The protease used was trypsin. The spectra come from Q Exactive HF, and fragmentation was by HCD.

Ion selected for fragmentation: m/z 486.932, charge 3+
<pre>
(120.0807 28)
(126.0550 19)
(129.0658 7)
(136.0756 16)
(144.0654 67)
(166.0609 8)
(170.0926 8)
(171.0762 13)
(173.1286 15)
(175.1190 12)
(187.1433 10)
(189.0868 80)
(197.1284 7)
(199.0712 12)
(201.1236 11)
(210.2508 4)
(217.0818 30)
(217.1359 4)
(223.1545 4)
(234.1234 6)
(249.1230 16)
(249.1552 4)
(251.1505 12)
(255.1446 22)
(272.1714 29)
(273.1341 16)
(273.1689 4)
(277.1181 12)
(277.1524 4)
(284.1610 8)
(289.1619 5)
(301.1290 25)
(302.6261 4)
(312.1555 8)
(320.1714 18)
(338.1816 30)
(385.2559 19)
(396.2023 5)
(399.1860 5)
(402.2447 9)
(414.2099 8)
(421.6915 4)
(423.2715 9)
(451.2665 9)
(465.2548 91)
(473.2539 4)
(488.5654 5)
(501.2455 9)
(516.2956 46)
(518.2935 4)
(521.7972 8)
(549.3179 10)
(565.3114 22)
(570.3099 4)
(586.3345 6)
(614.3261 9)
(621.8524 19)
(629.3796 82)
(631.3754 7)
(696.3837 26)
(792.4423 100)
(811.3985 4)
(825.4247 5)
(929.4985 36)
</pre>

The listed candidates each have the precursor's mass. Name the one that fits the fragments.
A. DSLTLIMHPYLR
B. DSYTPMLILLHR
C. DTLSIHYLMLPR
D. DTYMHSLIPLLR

C = DTLSIHYLMLPR.

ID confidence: 99%
Identified fragments:
y(1) 175.12
y(2) 272.17
y(3) 385.26
y(4) 516.30
y(5) 629.38
y(6) 792.44
y(7) 929.50
y(7)++ 465.25
y(8)++ 521.80
y(9)++ 565.31
y(10)++ 621.85
b(2) 217.08
y(2)-NH3 255.14
b(2)-H2O 199.07
b(3)-H2O 312.16
b(4)-H2O 399.19
a(2) 189.09
int LS-CO 173.13
int LS 201.12
int IH-CO 223.15
int IH 251.15
int HY-CO 273.13
int YL 277.15
int HY 301.13
int SIH-H2O 320.17
int SIH 338.18
int IHY 414.21
int LSIH 451.27
int SIHY 501.25
immonium Y 136.08